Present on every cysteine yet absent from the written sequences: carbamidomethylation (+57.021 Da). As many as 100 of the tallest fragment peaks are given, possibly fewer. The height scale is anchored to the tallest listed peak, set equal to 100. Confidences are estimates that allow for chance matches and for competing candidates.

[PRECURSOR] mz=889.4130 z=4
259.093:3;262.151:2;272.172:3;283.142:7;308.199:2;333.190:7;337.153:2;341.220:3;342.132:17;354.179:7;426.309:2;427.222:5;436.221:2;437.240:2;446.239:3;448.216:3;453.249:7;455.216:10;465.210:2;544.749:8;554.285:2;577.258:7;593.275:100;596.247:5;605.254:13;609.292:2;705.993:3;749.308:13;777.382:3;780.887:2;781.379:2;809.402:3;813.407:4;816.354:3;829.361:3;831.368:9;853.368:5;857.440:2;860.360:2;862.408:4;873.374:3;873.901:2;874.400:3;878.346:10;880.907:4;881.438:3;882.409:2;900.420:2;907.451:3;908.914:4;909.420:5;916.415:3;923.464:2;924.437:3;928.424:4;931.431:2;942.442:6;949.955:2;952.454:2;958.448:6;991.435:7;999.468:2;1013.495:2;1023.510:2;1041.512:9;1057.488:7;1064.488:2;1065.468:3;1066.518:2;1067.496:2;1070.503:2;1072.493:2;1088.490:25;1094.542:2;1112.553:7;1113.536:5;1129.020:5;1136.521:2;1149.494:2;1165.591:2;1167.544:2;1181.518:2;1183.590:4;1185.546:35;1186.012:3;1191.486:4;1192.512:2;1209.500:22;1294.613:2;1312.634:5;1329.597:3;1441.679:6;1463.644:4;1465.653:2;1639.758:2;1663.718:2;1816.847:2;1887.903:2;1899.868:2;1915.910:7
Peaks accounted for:
- y2 +SR, 262.151
- y3 +A, 333.190
- y4 +D, 448.216
- y5 +E, 577.258
- y7 +GD, 749.308
- y8 +E, 878.346
- y9 +L, 991.435
- y10 +P, 1088.490
- y10^2, 544.749
- y11 +P, 1185.546
- y11^2, 593.275
- y15^2, 831.368
- y16^2 +V, 880.907
- y17^2 +A, 916.415
- y20^2 +PNA, 1057.488
- b4, 341.220
- b8, 813.407
- b9 +E, 942.442
- b10 +V, 1041.512
- b11 +A, 1112.553
- b12 +A, 1183.590
- b13 +E, 1312.634
- b14 +E, 1441.679
- y11-H2O, 1167.544
- b9-H2O, 924.437
- b10-H2O, 1023.510
- b11-H2O, 1094.542
- b12-H2O, 1165.591
- b13-H2O, 1294.613
- EE internal, 259.093
- PNA internal, 283.142
- IPP internal, 308.199
- PNAA internal, 354.179
- EIPP internal, 437.240
- PNAAV internal, 453.249
- PPLEGD internal, 609.292
First choice: LGLGIDEDEVAAEEPNAAVPDEIPPLEGDEDASR with a sodium ion in place of a proton (+21.982 Da) (unlocalised)
Estimated probability: 90%
Protein match: Heat shock protein HSP 90-beta (HSP90AB1, P08238)
Position in protein: 686-719
Precursor neutral mass: 3553.623 Da

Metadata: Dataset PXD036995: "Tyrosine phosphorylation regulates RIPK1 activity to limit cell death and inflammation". Sample: Homo sapiens. Conditions of this sample: strain: HEK293T; material: cells; genotype: overexpression of Flag-tagged human RIPK1; treatment: anti-Flag pull-down of Flag-RIPK1; extract: anti-Flag immunoprecipitate, in-gel tryptic digest. Digestion was done with trypsin. The measurements used Orbitrap Fusion as the mass spectrometer and HCD for fragmentation.